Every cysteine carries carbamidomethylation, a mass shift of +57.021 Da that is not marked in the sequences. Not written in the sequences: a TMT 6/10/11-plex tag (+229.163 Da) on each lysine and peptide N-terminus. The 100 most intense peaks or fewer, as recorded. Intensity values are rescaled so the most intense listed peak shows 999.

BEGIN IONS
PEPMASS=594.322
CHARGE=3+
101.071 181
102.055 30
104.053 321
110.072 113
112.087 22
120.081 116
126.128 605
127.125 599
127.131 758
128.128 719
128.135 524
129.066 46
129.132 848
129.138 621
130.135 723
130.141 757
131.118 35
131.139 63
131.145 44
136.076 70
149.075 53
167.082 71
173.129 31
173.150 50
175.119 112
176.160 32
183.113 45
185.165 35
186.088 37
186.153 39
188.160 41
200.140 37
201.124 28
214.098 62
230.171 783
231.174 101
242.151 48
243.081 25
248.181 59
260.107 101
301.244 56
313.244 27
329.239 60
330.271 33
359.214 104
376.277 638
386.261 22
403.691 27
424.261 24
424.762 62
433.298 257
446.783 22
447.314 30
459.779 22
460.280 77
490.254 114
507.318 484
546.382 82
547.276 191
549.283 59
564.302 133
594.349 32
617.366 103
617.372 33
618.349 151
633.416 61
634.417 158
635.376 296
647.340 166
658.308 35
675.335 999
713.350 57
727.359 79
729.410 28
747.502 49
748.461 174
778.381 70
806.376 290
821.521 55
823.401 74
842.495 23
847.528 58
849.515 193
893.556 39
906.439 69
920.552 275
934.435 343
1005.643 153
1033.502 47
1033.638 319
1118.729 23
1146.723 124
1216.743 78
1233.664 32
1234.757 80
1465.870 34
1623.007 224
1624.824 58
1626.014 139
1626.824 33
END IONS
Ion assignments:
675.335 b4
129.132 reporter
230.171 cleaved tag
127.131 reporter
130.141 reporter
130.135 reporter
128.128 reporter
376.277 y1
129.138 reporter
126.128 reporter
127.125 reporter
128.135 reporter
507.318 y2
934.435 b6
104.053 immonium M
635.376 y3
806.376 b5
547.276 b3
101.071 immonium Q
748.461 y4
647.340 a4
618.349 y3-NH3
490.254 b2
359.214 b1
617.366 y3-H2O
231.174 cleaved tag+i
260.107 internal-QM
778.381 a5
906.439 a6
131.139 reporter
847.528 y5
242.151 internal-LQ
1033.502 b7
131.145 reporter
186.088 internal-GQ
658.308 b4-NH3
102.055 immonium E
Sequences that fit:
  EMGQMQVLQMK [firm, 99%]
Modified residues: only the fixed ones
Molecular formula: C70[13C]8H135N17[15N]2O21S3
Theoretical neutral mass: 1779.9451 Da
Share of listed intensity explained: 73%
Backbone bonds with an ion: 10 of 10
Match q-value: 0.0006
Measured neutral mass: 1779.944 Da
Residues the ladder does not order: none

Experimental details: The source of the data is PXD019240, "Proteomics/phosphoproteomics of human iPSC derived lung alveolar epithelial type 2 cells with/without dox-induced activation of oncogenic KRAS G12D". Source organism: Homo sapiens. The sample: strain: iPSC line with NKX2-1 GFP and SFTPC tdTomato reporters; material: iPSC-derived alveolar epithelial type 2 cells; genotype: doxycycline-inducible KRAS G12D in AAVS1; extract: whole proteome; tmt mix: doxycycline vs vehicle. The enzyme used for digestion was trypsin. Acquired on Q Exactive HF-X. Note that fragments of known charge are reported as if singly charged.